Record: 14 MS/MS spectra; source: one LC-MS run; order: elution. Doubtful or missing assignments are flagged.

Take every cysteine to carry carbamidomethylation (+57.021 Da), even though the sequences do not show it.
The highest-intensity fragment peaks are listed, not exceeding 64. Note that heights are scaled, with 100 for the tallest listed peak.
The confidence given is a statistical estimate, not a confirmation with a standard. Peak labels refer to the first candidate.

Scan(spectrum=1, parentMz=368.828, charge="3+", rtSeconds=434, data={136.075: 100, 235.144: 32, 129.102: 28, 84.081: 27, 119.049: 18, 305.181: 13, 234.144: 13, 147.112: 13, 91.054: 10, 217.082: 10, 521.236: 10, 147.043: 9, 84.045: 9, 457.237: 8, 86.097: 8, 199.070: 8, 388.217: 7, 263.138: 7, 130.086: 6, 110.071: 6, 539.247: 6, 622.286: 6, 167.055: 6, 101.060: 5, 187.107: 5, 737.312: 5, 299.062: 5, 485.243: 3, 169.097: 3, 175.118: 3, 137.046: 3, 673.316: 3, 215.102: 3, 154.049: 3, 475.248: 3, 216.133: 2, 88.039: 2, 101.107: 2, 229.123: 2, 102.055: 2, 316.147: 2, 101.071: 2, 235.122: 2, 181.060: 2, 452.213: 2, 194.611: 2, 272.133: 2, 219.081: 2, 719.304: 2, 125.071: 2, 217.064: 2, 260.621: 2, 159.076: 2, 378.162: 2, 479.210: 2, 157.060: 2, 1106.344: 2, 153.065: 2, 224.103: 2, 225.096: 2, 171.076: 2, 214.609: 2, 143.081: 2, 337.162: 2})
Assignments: none
ID: unknown

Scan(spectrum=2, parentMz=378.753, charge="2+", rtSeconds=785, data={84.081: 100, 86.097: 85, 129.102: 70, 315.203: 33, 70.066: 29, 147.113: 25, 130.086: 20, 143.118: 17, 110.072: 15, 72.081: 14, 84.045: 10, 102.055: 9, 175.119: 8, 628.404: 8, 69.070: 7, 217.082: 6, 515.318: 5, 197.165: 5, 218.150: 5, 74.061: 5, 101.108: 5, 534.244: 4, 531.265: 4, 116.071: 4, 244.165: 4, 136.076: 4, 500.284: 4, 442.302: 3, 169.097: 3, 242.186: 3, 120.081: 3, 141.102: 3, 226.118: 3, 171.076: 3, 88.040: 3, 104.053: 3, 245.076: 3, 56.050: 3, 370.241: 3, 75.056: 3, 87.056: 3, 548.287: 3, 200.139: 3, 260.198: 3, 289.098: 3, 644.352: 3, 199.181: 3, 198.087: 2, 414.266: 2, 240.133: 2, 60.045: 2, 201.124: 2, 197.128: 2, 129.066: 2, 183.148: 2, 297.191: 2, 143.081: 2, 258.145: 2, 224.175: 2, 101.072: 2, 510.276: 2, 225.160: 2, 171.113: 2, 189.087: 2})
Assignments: imm(K-NH3) (84.081), imm(L/I) (86.097), y_1-H2O (129.102), y_3 (315.203), imm(P) (70.066), y_1 (147.113), y_1-NH3 (130.086), imm(V) (72.081), y_6 (628.404), y_5 (515.318), y_2 (218.150), imm(T) (74.061), a_1 (101.108), b_4 (442.302), int(PA) (169.097), b_2 (242.186), int(PA-CO) (141.102), precursor-NH3++ (370.241), y_2-H2O (200.139), y_2-NH3 (201.124), int(VP) (197.128), y_3-H2O (297.191), b_2-H2O (224.175), b_2-NH3 (225.160)
ID: KLTVPAK (prob. 0.95)

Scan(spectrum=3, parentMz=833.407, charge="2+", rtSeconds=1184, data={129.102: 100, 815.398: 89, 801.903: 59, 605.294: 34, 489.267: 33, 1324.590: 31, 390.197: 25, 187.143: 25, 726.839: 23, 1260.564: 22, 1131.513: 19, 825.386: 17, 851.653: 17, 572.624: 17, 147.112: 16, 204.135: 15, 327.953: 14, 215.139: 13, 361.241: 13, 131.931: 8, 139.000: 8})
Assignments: none
ID: no peptide assigned

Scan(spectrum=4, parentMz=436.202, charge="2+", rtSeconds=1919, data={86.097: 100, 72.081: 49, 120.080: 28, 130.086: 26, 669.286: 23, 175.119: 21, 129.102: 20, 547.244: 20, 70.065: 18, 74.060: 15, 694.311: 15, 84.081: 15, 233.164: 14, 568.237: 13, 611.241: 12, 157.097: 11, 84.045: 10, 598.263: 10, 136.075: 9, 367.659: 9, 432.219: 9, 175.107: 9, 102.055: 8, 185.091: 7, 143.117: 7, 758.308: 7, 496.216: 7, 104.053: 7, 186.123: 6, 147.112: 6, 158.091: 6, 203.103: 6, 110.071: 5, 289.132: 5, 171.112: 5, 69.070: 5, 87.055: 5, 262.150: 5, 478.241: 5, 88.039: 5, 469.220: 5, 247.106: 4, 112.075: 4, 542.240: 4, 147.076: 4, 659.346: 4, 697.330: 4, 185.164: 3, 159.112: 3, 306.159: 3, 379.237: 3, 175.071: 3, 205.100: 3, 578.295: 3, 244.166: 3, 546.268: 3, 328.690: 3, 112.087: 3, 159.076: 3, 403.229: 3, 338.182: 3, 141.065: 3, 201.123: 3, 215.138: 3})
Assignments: imm(V) (72.081), y_1 (175.119), imm(E-H2O) (84.045), y_4 (598.263), imm(Y) (136.075), imm(E) (102.055), imm(M) (104.053), y_1-NH3 (158.091), y_3 (469.220), a_2 (147.076), y_5 (697.330), b_2 (175.071), imm(R-NH3) (112.087), y_2 (338.182)
ID: SSVEMYR (prob. 0.80); alternatively IFDSM(ox)SR (prob. 0.05)
Another sequence also explains some of the peaks.

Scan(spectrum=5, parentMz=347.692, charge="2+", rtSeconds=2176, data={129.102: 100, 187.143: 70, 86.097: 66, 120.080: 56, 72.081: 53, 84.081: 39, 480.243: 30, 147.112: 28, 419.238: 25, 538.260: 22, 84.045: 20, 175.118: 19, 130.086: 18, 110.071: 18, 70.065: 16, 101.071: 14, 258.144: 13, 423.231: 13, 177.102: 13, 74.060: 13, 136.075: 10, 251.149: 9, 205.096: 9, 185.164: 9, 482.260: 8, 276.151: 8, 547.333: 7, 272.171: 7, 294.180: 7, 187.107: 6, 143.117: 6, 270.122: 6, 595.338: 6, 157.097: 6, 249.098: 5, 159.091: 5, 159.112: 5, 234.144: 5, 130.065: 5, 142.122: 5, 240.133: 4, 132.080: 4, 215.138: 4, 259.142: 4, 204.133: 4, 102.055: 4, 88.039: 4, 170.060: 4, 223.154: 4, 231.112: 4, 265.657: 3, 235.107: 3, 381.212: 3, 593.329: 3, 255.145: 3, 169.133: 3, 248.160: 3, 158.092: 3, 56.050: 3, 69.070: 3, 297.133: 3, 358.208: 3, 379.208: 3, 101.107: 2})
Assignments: none
ID: no confident match

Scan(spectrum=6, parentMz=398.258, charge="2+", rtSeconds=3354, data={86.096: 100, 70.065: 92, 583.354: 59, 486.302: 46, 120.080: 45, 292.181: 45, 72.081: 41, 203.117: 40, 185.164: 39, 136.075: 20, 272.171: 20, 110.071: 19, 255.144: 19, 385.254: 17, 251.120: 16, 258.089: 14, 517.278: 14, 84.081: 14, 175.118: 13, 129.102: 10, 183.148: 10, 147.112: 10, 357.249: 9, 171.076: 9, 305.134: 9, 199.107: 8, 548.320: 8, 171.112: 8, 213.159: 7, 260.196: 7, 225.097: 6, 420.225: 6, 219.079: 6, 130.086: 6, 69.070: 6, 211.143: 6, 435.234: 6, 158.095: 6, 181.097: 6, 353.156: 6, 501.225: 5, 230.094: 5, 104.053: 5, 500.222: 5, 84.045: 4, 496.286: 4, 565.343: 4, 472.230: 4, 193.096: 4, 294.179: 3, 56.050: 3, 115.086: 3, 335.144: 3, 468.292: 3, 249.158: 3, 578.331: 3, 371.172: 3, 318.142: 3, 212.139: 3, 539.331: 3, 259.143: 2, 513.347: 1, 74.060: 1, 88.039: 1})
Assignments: imm(L/I) (86.096), imm(P) (70.065), y_5 (583.354), y_4 (486.302), y_5++ (292.181), imm(V) (72.081), a_2 (185.164), y_2 (272.171), y_2-NH3 (255.144), y_3 (385.254), y_1 (175.118), int(LP-CO) (183.148), int(PT) (199.107), int(PT-CO) (171.112), b_2 (213.159), int(LP) (211.143), int(PT-H2O) (181.097), y_5-H2O (565.343), y_4-H2O (468.292), imm(T) (74.060)
ID: VLPTIPR (prob. 0.80)

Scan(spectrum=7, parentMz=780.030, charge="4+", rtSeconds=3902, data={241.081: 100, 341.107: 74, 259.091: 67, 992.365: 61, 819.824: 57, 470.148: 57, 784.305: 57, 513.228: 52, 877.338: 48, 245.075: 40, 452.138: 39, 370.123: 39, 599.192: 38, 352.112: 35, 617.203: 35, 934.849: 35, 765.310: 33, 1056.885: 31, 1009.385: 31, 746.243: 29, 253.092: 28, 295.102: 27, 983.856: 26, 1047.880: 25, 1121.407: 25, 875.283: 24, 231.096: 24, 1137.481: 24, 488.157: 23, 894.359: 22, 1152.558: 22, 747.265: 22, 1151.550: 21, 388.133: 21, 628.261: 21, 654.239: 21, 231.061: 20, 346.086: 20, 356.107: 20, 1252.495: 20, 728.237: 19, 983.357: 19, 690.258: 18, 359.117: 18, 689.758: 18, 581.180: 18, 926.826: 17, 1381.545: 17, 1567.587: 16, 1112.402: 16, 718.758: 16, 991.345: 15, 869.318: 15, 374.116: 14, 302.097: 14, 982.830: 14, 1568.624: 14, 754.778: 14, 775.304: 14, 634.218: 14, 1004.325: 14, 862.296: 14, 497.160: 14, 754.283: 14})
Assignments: none
ID: no confident match

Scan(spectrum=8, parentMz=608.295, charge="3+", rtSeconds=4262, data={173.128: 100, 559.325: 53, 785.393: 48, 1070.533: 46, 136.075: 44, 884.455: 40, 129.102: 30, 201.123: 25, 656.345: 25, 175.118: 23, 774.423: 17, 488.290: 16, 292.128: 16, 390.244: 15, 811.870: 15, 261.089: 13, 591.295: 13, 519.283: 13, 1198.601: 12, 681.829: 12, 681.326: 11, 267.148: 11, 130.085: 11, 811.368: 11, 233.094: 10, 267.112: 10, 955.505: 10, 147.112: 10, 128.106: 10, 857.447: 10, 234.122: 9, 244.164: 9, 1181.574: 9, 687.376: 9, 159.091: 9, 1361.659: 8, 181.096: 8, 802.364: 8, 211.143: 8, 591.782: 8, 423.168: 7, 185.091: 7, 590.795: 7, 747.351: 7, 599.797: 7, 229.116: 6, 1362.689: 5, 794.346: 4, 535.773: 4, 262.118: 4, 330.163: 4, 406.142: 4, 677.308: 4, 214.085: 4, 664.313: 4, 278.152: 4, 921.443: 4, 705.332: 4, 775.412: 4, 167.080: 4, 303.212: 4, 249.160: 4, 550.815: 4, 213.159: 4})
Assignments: a_2 (173.128), y_6 (785.393), y_8 (1070.533), imm(Y) (136.075), y_7 (884.455), b_2 (201.123), y_5 (656.345), y_1 (175.118), int(YQ) (292.128), y_3 (390.244), y_12++ iso1 (811.870), int(EM) (261.089), y_9-NH3++ (591.295), y_4 (519.283), y_9 (1198.601), y_10++ iso1 (681.829), y_10++ (681.326), y_12++ (811.368), int(EM-CO) (233.094), y_9-NH3 (1181.574), imm(W) (159.091), y_10 (1361.659), y_12-H2O++ (802.364), int(MYQ) (423.168), y_9-H2O++ (590.795), y_9++ (599.797), int(VE) (229.116), y_8++ (535.773), b_3 (330.163), y_2 (303.212)
ID: TVEMYQWVEHESKR isolated at M+1 (prob. 0.90)

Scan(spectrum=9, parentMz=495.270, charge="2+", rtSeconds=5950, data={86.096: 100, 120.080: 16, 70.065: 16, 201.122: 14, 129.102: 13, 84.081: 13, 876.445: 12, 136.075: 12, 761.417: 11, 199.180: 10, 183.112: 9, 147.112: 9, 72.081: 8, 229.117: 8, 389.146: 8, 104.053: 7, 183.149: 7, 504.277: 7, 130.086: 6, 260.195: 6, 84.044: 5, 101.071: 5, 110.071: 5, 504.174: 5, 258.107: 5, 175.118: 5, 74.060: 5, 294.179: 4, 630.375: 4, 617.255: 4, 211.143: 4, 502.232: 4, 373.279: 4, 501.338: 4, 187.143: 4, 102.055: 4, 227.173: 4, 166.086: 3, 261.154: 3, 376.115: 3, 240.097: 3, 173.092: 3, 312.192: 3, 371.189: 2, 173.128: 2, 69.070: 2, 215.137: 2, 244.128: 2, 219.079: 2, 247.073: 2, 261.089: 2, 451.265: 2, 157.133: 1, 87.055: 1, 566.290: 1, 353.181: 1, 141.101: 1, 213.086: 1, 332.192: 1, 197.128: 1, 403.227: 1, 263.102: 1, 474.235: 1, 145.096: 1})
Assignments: imm(L/I) (86.096), a_2 (201.122), y_1-H2O (129.102), imm(K-NH3) (84.081), y_7 (876.445), y_6 (761.417), int(LL-CO) (199.180), y_1 (147.112), b_2 (229.117), int(MEQ) (389.146), imm(M) (104.053), y_1-NH3 (130.086), y_2 (260.195), imm(E-H2O) (84.044), imm(Q) (101.071), int(DMEQ) (504.174), int(EQ) (258.107), y_5 (630.375), b_5 (617.255), int(MEQL) (502.232), y_3 (373.279), y_4 (501.338), imm(E) (102.055), int(LL) (227.173), int(DME) (376.115), int(EQ-H2O) (240.097), int(EQL) (371.189), int(DM-CO) (219.079), int(DM) (247.073), int(ME) (261.089), int(EQL-H2O) (353.181)
ID: LDMEQLLK (prob. 0.95)

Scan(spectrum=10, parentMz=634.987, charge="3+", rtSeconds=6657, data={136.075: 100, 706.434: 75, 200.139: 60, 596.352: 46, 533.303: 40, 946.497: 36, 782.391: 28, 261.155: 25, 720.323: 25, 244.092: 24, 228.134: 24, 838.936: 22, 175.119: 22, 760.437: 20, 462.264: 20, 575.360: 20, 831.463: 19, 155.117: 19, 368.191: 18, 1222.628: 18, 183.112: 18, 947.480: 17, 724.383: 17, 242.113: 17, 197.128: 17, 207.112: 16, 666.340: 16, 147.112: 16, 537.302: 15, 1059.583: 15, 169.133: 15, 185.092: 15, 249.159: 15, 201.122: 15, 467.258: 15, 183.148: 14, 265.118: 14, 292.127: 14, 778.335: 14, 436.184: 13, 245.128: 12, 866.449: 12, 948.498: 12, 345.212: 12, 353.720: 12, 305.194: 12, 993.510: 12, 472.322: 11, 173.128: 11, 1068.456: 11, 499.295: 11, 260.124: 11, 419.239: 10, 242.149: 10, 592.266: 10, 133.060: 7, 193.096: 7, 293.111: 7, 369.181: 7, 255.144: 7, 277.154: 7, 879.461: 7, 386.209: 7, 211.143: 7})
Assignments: imm(Y) (136.075), y_2 (261.155), b_6-H2O (720.323), y_5 (666.340), y_1 (147.112), y_4 (537.302), y_7 (866.449), b_5-H2O (592.266)
ID: EETIHQIADSLEYLNK (prob. 0.60)

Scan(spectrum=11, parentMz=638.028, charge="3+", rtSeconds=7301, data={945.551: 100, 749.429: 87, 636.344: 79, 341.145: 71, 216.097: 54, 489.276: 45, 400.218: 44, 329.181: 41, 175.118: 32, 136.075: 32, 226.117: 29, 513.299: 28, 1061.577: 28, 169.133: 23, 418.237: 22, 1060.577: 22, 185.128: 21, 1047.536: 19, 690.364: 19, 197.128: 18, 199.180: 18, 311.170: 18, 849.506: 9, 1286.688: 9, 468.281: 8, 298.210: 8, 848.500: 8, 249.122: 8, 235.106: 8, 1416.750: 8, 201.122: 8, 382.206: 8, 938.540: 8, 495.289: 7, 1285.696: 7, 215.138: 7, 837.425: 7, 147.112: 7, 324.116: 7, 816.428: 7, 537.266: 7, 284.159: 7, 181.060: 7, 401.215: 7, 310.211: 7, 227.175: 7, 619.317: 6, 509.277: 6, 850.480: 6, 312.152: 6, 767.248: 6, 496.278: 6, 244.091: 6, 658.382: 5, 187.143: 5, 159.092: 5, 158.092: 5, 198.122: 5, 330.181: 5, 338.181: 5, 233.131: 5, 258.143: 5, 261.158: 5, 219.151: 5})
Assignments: none
ID: no confident match
Part of the spectrum fits: SQLAIIPQDPVLFAGSVR, charge 3, m/z 637.70; its peaks: y_1 (175.118), b_2 (216.097), b_3 (329.181), b_4 (400.218), y_4 (418.237), y_5 (489.276), y_6 (636.344), y_7 (749.429), y_8 (848.500), y_9 (945.551), y_10 (1060.577), y_12 (1285.696)

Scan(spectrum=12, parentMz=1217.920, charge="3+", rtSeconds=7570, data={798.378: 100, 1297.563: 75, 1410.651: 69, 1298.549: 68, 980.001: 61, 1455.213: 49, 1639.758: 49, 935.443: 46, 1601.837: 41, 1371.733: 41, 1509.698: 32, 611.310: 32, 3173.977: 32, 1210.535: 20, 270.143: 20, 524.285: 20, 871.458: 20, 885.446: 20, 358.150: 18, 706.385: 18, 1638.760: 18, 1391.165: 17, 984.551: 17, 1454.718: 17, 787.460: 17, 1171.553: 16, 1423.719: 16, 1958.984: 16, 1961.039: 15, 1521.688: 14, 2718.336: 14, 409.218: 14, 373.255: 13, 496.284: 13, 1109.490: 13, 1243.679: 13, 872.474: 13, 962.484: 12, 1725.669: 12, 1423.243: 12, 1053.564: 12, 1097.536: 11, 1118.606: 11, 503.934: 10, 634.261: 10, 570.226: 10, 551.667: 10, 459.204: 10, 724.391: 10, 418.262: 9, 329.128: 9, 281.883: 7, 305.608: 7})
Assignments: none
ID: unassigned

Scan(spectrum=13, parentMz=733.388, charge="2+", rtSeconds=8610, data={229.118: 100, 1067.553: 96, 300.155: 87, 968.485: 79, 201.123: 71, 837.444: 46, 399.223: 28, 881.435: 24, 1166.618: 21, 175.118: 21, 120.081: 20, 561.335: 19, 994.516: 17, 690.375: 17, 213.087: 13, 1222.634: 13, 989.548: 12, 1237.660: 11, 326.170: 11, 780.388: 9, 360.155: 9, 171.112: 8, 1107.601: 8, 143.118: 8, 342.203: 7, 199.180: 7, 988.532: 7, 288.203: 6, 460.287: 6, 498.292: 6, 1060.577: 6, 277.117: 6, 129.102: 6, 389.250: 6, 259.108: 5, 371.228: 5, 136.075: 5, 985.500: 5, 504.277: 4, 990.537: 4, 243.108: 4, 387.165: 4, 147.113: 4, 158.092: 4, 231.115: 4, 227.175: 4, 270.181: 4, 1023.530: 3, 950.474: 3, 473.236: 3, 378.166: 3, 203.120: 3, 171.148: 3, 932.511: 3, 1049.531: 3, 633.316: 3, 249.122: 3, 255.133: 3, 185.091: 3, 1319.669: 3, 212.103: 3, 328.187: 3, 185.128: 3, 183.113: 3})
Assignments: none
ID: unidentified

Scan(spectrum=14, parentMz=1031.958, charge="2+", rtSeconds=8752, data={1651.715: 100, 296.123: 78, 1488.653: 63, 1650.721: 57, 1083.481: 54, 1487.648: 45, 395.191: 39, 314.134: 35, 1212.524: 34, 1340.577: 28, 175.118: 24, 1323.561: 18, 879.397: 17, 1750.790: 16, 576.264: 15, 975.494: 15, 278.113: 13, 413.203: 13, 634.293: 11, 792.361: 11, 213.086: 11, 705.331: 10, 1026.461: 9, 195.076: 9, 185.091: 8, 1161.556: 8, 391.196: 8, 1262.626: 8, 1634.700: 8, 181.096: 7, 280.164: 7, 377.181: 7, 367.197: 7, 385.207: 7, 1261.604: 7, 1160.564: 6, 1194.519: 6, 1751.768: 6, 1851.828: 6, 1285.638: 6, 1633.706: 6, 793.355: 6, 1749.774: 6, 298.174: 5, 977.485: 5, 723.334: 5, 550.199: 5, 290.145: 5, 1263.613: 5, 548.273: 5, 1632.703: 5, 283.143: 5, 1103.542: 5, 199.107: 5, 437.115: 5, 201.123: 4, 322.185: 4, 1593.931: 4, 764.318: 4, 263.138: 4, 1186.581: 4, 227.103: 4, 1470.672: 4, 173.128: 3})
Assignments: none
ID: unknown

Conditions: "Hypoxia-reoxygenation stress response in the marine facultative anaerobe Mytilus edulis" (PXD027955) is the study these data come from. Sample: Mytilus edulis. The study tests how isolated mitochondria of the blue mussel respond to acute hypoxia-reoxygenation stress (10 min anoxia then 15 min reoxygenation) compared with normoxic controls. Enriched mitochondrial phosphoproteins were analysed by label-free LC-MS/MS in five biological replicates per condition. Digestive gland mitochondria; Pro-Q Diamond phosphoprotein enrichment; short SDS-PAGE, in-gel reduction, alkylation, trypsin digestion, StageTip cleanup; nano-LC reversed phase ESI-MS/MS on Q Exactive Plus, label-free. The sample: material: digestive gland mitochondria; extract: phosphoprotein enrichment; treatment: hypoxia-reoxygenation (10 min anoxia, 15 min reoxygenation). Peptides were produced with trypsin as the protease.